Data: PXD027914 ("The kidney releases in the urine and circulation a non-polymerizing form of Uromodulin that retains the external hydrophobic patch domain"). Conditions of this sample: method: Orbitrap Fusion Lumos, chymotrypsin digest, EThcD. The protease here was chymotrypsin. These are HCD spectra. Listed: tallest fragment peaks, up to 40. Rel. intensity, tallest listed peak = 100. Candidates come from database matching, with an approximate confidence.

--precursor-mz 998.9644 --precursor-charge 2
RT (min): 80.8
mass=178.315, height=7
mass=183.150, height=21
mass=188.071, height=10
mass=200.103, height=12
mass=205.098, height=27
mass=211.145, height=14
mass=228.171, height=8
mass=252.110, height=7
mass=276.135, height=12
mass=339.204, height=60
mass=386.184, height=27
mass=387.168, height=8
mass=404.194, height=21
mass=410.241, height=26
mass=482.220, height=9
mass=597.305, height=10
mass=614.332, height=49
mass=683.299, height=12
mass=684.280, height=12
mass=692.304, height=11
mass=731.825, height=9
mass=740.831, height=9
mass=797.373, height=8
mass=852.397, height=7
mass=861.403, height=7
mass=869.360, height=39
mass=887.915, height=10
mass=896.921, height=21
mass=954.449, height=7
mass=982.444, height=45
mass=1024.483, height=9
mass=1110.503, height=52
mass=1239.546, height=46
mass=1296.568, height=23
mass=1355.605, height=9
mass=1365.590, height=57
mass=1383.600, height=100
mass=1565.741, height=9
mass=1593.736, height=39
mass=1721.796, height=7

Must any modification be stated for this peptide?
No modifications to list.

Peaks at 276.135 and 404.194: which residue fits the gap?
Here the gap is 128.059, a match for glutamine (Q) with its residue mass of 128.059.

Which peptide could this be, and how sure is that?
  LCGAHSDGQLQEGSPIQAW (almost certain, 99%)

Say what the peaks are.
205.098 is y1 +W, 276.135 is y2 +A, 404.194 is y3 +Q, 614.332 is y5 +PI, 482.220 is b5, 684.280 is b7 +SD, 869.360 is b9 +GQ, 982.444 is b10 +L, 1110.503 is b11 +Q, 1239.546 is b12 +E, 1296.568 is b13 +G, 1383.600 is b14 +S, 692.304 is b14++, 740.831 is b15++ +P, 1593.736 is b16 +I, 797.373 is b16++, 1721.796 is b17 +Q, 861.403 is b17++, 896.921 is b18++ +A, 386.184 is y3-H2O, 387.168 is y3-NH3, 597.305 is y5-NH3, 1365.590 is b14-H2O, 683.299 is b14-H2O++, 731.825 is b15-H2O++, 852.397 is b17-H2O++, 887.915 is b18-H2O++, 954.449 is a10, 1355.605 is a14, 1565.741 is a16, 183.150 is int PI-CO, 200.103 is int QA, 211.145 is int PI, 339.204 is int PIQ, 410.241 is int PIQA